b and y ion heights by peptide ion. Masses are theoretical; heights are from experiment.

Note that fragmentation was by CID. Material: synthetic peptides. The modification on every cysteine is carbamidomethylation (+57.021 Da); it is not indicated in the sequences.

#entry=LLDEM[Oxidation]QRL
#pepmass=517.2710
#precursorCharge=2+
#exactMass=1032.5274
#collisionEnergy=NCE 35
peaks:
227.175 (I=22) [b2]
288.203 (I=6) [y2]
342.202 (I=7) [b3]
404.187 (I=10) [y6++]
416.262 (I=10) [y3]
451.724 (I=32) [b7++]
460.729 (I=21) [y7++]
471.245 (I=4) [b4]
563.297 (I=12) [y4]
618.280 (I=3) [b5]
692.340 (I=13) [y5]
746.339 (I=2) [b6]
807.367 (I=100) [y6]
902.440 (I=1) [b7]
920.451 (I=4) [y7]

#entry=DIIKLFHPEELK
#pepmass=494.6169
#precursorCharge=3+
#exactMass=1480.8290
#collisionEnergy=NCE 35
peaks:
147.113 (I=5) [y1]
229.118 (I=42) [b2]
235.652 (I=8) [b4++]
260.197 (I=50) [y2]
308.171 (I=39) [y5++]
342.202 (I=8) [b3]
365.729 (I=3) [b6++]
376.701 (I=5) [y6++]
389.239 (I=18) [y3]
434.258 (I=21) [b7++]
450.235 (I=11) [y7++]
470.297 (I=11) [b4]
482.784 (I=47) [b8++]
506.777 (I=11) [y8++]
518.282 (I=5) [y4]
547.306 (I=11) [b9++]
570.824 (I=47) [y9++]
611.827 (I=100) [b10++]
615.335 (I=79) [y5]
627.366 (I=89) [y10++]
668.369 (I=18) [b11++]
683.908 (I=3) [y11++]
730.450 (I=21) [b6]
752.394 (I=11) [y6]
867.509 (I=26) [b7]
899.462 (I=5) [y7]
1012.546 (I=11) [y8]

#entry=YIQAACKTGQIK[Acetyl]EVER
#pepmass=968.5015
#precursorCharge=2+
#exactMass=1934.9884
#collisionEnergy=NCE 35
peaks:
304.162 (I=3) [y2]
403.230 (I=6) [y3]
405.213 (I=9) [b3]
476.250 (I=8) [b4]
500.775 (I=2) [y8++]
532.273 (I=11) [y4]
547.287 (I=12) [b5]
551.299 (I=1) [y9++]
561.274 (I=2) [b10++]
615.346 (I=3) [y10++]
695.361 (I=7) [y11++]
702.378 (I=38) [y5]
702.869 (I=4) [b12++]
707.318 (I=10) [b6]
730.880 (I=11) [y12++]
766.398 (I=25) [y13++]
767.390 (I=3) [b13++]
815.462 (I=23) [y6]
816.924 (I=3) [b14++]
830.428 (I=21) [y14++]
835.413 (I=7) [b7]
886.970 (I=10) [y15++]
936.461 (I=24) [b8]
943.521 (I=14) [y7]
993.482 (I=7) [b9]
1000.542 (I=70) [y8]
1101.590 (I=100) [y9]
1121.541 (I=10) [b10]
1229.685 (I=46) [y10]
1234.625 (I=11) [b11]
1389.715 (I=64) [y11]
1404.730 (I=8) [b12]
1460.753 (I=29) [y12]
1531.790 (I=13) [y13]
1533.773 (I=8) [b13]
1632.841 (I=7) [b14]
1659.848 (I=6) [y14]
1761.884 (I=14) [b15]

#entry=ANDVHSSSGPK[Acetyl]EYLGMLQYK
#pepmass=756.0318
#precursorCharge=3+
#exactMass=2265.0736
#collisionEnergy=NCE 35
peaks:
269.124 (I=1) [b5++]
276.163 (I=1) [y4++]
301.114 (I=2) [b3]
310.176 (I=14) [y2]
312.640 (I=2) [b6++]
341.683 (I=1) [y5++]
399.672 (I=3) [b8++]
400.183 (I=3) [b4]
426.736 (I=2) [y7++]
428.183 (I=1) [b9++]
438.235 (I=14) [y3]
508.268 (I=7) [y8++]
537.242 (I=5) [b5]
551.319 (I=21) [y4]
561.762 (I=10) [b11++]
624.274 (I=6) [b6]
626.284 (I=33) [b12++]
682.359 (I=21) [y5]
706.368 (I=21) [y11++]
707.815 (I=31) [b13++]
711.306 (I=11) [b7]
734.879 (I=20) [y12++]
739.381 (I=100) [y6]
764.357 (I=4) [b14++]
778.395 (I=4) [y13++]
792.868 (I=19) [b15++]
798.338 (I=12) [b8]
821.911 (I=4) [y14++]
852.465 (I=30) [y7]
855.359 (I=11) [b9]
858.388 (I=21) [b16++]
865.427 (I=5) [y15++]
914.930 (I=28) [b17++]
933.956 (I=10) [y16++]
952.412 (I=7) [b10]
978.960 (I=40) [b18++]
983.491 (I=4) [y17++]
1015.528 (I=28) [y8]
1041.004 (I=9) [y18++]
1060.491 (I=28) [b19++]
1098.026 (I=2) [y19++]
1122.517 (I=8) [b11]
1144.571 (I=19) [y9]
1251.560 (I=4) [b12]
1314.676 (I=1) [y10]
1414.623 (I=3) [b13]

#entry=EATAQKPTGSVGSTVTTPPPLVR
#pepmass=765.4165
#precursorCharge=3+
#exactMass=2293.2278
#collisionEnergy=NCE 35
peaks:
339.719 (I=3) [y6++]
484.324 (I=2) [y4]
501.230 (I=2) [b5]
581.377 (I=4) [y5]
612.851 (I=1) [y12++]
629.325 (I=4) [b6]
658.328 (I=5) [b14++]
678.430 (I=100) [y6]
707.862 (I=19) [b15++]
734.412 (I=2) [y15++]
779.477 (I=16) [y7]
808.910 (I=26) [b17++]
880.525 (I=46) [y8]
979.594 (I=5) [y9]
1011.031 (I=2) [b21++]
1060.565 (I=3) [b22++]
1070.548 (I=2) [b11]
1616.813 (I=2) [b17]

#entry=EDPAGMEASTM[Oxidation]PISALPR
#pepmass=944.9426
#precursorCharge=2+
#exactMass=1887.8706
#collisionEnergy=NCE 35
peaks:
272.172 (I=6) [y2]
342.130 (I=1) [b3]
385.256 (I=14) [y3]
413.167 (I=3) [b4]
456.293 (I=12) [y4]
470.188 (I=7) [b5]
501.276 (I=3) [y9++]
543.325 (I=37) [y5]
544.792 (I=4) [y10++]
580.311 (I=4) [y11++]
601.229 (I=22) [b6]
644.832 (I=3) [y12++]
656.409 (I=6) [y6]
710.352 (I=14) [y13++]
730.271 (I=17) [b7]
738.863 (I=7) [y14++]
753.462 (I=94) [y7]
774.381 (I=7) [y15++]
801.308 (I=37) [b8]
822.908 (I=100) [y16++]
880.421 (I=23) [y17++]
888.340 (I=56) [b9]
900.497 (I=44) [y8]
989.388 (I=9) [b10]
1001.545 (I=24) [y9]
1088.577 (I=46) [y10]
1136.423 (I=33) [b11]
1159.614 (I=31) [y11]
1288.657 (I=25) [y12]
1346.560 (I=19) [b13]
1419.697 (I=6) [y13]
1433.592 (I=8) [b14]
1476.719 (I=9) [y14]
1504.629 (I=10) [b15]
1547.756 (I=3) [y15]
1617.714 (I=19) [b16]
1644.808 (I=2) [y16]
1714.766 (I=4) [b17]
1759.835 (I=2) [y17]